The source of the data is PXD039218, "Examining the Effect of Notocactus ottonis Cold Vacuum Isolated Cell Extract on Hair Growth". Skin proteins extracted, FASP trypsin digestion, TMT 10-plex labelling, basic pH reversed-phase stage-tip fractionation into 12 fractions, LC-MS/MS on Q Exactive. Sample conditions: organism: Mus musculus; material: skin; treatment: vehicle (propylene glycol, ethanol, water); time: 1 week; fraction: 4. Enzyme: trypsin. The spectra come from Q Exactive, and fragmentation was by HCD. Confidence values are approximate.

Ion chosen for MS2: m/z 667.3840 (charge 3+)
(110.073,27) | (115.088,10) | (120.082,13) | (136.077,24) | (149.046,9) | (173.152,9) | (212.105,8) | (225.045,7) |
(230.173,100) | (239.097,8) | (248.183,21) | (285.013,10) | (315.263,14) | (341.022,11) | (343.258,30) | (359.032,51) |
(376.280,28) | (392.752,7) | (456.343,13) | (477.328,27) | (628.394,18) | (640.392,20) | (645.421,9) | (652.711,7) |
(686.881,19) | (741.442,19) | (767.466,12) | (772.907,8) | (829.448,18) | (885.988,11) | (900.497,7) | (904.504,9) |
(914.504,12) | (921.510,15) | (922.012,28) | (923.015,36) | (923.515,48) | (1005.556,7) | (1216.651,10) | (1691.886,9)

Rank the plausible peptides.
[+229.1629]-LIGDRPNTYTYTK[+229.1629]
Reliability: 0.99

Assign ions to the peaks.
| m/z | ion |
|---|---|
| 230.17 | tag ion |
| 343.26 | b1 |
| 376.28 | y1 |
| 477.33 | y2 |
| 136.08 | Y immonium |
| 640.39 | y3 |
| 741.44 | y4 |
| 686.88 | y9++ |
| 829.45 | y12++ |
| 628.39 | b4 |
| 315.26 | a1 |
| 456.34 | b2 |
| 767.47 | b5-NH3 |
| 1216.65 | y8 |
| 904.50 | y5 |
| 772.91 | y11++ |
| 392.75 | b5++ |
| 1005.56 | y6 |